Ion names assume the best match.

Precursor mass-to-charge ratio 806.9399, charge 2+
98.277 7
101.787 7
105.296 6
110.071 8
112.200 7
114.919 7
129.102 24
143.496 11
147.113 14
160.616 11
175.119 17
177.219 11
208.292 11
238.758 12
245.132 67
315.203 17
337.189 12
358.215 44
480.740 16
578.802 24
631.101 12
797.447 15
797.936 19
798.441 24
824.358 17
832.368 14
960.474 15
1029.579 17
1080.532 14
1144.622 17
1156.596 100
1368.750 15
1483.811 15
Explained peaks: 175.119 y1, 245.132 b2, 358.215 b3, 480.740 y8(2+), 578.802 y10(2+), 797.936 prec-H2O(2+), 798.441 prec-H2O(2+) M+1, 960.474 y8, 1156.596 y10, 1368.750 y12
Proposed peptides: {"MIIVPVKDGENIER": "90%"}
Modifications: none
Elemental formula: C70H121N19O22S
Calculated mass: 1611.8654 Da
Mass error: -0.1 ppm
Cleavages seen: 5 of 13
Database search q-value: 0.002
From protein: Small ribosomal subunit protein bS21 (rpsU, A0A0H5B8B3)
Protein positions: 1-14
Precursor neutral mass: 1611.865 Da
Residues whose order the peaks leave open: M1-I2, P5-V6, K7-E13

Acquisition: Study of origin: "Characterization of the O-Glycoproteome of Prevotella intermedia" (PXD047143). Species sampled: Prevotella intermedia ATCC 25611 = DSM 20706. The sample: strain: ATCC 25611. Enzyme used for proteolysis: trypsin. The measurements were made on Orbitrap Fusion Lumos.